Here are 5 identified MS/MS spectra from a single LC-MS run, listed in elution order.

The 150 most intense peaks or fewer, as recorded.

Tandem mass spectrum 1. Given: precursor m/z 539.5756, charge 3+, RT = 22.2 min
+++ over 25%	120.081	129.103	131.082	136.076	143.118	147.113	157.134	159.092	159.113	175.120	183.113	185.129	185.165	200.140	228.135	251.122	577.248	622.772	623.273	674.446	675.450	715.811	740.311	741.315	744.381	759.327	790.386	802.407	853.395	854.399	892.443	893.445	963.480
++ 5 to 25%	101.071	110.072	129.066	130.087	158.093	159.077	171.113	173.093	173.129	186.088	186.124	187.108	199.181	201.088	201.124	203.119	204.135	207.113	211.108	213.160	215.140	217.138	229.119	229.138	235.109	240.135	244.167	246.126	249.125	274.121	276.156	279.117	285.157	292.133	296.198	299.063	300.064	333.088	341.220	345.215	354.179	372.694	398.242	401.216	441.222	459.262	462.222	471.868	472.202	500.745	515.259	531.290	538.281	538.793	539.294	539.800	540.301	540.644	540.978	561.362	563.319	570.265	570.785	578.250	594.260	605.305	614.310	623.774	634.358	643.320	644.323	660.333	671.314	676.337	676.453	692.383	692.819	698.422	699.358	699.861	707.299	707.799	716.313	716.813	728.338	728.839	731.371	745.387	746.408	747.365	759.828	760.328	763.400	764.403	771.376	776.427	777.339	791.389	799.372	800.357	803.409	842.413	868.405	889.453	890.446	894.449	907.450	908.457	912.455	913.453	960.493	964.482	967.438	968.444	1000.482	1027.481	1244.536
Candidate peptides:
#1 VSWGC[+57.0215]DLQTEHER (90%)
Marked peaks:
- Q immonium, 101.071
- H immonium, 110.072
- y1-NH3, 158.093
- W immonium, 159.092
- a2, 159.113
- y1, 175.120
- b2, 187.108
- y3, 441.222
- y4, 570.265
- y9++, 594.260
- y10++, 622.772
- y10++ 13C, 623.273
- y10++ 13C2, 623.774
- y5, 671.314
- y11-NH3++, 707.299
- y11-NH3++ 13C, 707.799
- y11++, 715.811
- y11++ 13C, 716.313
- y11++ 13C2, 716.813
- y12++, 759.327
- y12++ 13C, 759.828
- y12++ 13C2, 760.328
- y6, 799.372
- y7, 912.455
- y8, 1027.481
- y10, 1244.536
Likely also present: IAEEAFATPK, charge 2, m/z 538.78; its peaks: y1 147.113, b2 185.129, y2 244.167, y3 345.215, y5 563.319, y6 634.358, y7 763.400, y8 892.443, y9 963.480

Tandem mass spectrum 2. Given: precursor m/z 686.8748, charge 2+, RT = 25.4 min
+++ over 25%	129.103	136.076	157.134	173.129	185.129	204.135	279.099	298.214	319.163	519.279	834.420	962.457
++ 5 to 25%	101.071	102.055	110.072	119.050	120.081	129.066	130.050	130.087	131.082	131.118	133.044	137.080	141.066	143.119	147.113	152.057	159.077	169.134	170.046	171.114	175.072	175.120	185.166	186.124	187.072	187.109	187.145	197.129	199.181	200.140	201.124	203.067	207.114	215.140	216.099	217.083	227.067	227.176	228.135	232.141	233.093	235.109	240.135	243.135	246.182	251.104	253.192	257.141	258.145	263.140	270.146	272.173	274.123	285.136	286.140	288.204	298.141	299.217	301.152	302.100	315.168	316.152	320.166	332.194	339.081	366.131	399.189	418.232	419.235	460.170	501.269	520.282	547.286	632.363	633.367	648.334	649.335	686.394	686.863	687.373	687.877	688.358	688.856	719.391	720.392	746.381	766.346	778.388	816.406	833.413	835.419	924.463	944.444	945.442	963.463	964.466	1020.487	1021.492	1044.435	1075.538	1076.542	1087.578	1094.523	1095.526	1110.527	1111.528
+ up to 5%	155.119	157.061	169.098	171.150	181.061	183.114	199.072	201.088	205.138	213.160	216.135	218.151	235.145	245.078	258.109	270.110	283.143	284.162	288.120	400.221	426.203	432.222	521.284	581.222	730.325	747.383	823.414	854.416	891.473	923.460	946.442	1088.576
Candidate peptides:
#1 ALLIENATNTNAK (99%)
Marked peaks:
- E immonium, 102.055
- y1-H2O, 129.103
- y1-NH3, 130.087
- y1, 147.113
- a2, 157.134
- b2, 185.129
- y2-H2O, 200.140
- y2-NH3, 201.124
- y2, 218.151
- b3, 298.214
- b3 13C, 299.217
- y3-NH3, 315.168
- y3, 332.194
- y5, 547.286
- y6, 648.334
- y6 13C, 649.335
- y8, 833.413
- y9-H2O, 944.444
- y9, 962.457
- y9 13C, 963.463
- y9 13C2, 964.466
- y10, 1075.538
- y10 13C, 1076.542

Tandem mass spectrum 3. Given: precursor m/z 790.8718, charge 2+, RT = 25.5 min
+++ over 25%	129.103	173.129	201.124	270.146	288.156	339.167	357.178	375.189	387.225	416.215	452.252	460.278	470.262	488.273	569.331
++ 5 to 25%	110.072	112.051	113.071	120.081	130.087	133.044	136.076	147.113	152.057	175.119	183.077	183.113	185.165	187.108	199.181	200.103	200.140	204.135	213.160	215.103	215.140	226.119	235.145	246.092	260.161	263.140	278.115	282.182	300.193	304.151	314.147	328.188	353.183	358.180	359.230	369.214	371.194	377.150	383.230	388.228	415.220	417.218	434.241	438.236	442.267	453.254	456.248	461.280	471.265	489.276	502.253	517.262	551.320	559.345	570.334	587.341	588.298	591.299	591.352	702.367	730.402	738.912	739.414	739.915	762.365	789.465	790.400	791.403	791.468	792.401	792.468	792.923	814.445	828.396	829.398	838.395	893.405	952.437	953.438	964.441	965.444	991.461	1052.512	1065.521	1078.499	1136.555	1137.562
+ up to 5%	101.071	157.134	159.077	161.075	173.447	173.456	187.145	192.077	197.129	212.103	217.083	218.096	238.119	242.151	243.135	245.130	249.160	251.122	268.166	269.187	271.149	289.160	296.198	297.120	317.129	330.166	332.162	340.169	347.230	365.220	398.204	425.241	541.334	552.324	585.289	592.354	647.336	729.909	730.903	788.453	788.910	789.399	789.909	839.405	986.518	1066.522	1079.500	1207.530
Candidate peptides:
#1 AQNMALNSYATPDGK (90%)
Marked peaks:
- Q immonium, 101.071
- y1-H2O, 129.103
- y1-NH3, 130.087
- Y immonium, 136.076
- y1, 147.113
- b2-NH3, 183.077
- y2-NH3, 187.108
- b2, 200.103
- y2, 204.135
- b3-NH3, 297.120
- b3, 314.147
- y4-H2O, 398.204
- y4, 416.215
- y4 13C, 417.218
- y5, 517.262
- y6, 588.298
- y8, 838.395
- y8 13C, 839.405
- y9, 952.437
- y9 13C, 953.438
- y10, 1065.521
- y10 13C, 1066.522
- y11, 1136.555
- y11 13C, 1137.562

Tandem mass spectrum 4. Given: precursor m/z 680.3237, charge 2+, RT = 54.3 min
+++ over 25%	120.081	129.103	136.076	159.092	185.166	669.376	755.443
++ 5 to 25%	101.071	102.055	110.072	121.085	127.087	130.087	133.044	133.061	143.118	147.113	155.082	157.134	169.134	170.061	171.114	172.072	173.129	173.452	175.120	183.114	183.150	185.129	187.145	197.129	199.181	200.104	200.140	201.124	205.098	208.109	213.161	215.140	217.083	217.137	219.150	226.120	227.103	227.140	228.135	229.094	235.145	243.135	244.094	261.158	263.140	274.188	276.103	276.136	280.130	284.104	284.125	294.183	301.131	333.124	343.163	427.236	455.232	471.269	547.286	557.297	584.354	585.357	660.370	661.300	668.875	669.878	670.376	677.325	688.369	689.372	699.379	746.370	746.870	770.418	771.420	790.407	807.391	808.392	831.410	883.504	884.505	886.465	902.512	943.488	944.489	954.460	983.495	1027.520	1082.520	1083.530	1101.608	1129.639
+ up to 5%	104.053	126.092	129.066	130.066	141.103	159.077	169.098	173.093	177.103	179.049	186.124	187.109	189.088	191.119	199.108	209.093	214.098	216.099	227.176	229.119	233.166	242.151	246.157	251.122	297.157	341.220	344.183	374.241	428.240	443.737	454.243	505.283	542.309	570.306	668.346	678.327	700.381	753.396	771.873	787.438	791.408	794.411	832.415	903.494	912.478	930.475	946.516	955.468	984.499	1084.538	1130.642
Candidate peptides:
#1 WNEVYYMLNK (90%)
Marked peaks:
- E immonium, 102.055
- M immonium, 104.053
- y1-H2O, 129.103
- y1-NH3, 130.087
- Y immonium, 136.076
- y1, 147.113
- W immonium, 159.092
- y2, 261.158
- b2-NH3, 284.104
- b2, 301.131
- y3, 374.241
- y4, 505.283
- y5, 668.346
- y6, 831.410
- y6 13C, 832.415
- y7, 930.475

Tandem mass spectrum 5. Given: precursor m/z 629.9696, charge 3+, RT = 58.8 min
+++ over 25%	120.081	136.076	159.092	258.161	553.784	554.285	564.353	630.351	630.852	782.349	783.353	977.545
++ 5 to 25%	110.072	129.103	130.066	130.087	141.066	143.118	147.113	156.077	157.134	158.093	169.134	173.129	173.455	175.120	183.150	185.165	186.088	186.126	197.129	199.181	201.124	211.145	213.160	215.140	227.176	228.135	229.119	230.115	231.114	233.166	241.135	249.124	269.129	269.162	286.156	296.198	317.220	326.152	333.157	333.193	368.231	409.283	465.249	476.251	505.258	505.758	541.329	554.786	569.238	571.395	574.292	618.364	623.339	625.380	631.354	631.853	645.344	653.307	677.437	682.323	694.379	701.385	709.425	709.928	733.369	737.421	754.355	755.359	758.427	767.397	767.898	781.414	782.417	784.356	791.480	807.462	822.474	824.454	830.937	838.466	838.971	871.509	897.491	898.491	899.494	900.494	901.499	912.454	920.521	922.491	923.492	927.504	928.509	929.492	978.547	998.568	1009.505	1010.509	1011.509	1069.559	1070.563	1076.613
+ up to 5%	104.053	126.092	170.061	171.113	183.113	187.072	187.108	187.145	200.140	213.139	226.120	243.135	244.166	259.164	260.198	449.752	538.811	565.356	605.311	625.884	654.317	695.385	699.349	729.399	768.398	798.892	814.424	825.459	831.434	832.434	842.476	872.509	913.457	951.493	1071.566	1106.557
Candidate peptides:
#1 REYFGEPPMSATDFLK (99%)
Marked peaks:
- M immonium, 104.053
- F immonium, 120.081
- y1-H2O, 129.103
- y1-NH3, 130.087
- Y immonium, 136.076
- y1, 147.113
- y2, 260.198
- internal PPM, 326.152
- y9++, 505.258
- y9++ 13C, 505.758
- y10++, 553.784
- y10++ 13C, 554.285
- y10++ 13C2, 554.786
- y5, 623.339
- b5, 653.307
- y6, 694.379
- y6 13C, 695.385
- a6, 754.355
- a6 13C, 755.359
- y7, 781.414
- b6, 782.349
- y7 13C, 782.417
- b6 13C, 783.353
- b6 13C2, 784.356
- y8, 912.454
- y8 13C, 913.457
- y9, 1009.505
- y9 13C, 1010.509
- y9 13C2, 1011.509
- y10, 1106.557

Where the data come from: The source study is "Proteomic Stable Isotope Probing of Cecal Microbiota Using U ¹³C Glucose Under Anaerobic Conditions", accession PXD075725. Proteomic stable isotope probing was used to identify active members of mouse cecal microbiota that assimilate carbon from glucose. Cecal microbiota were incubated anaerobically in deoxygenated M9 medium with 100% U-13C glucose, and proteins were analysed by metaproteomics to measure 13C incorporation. Sample conditions: organism: mouse cecal microbiota; treatment: 100% U-13C glucose labelling; medium: deoxygenated M9 medium with 0.3 g/L sodium thioglycolate; setting: anaerobic incubation. The digestion used trypsin. Instrument and fragmentation method: Orbitrap Fusion Lumos, HCD.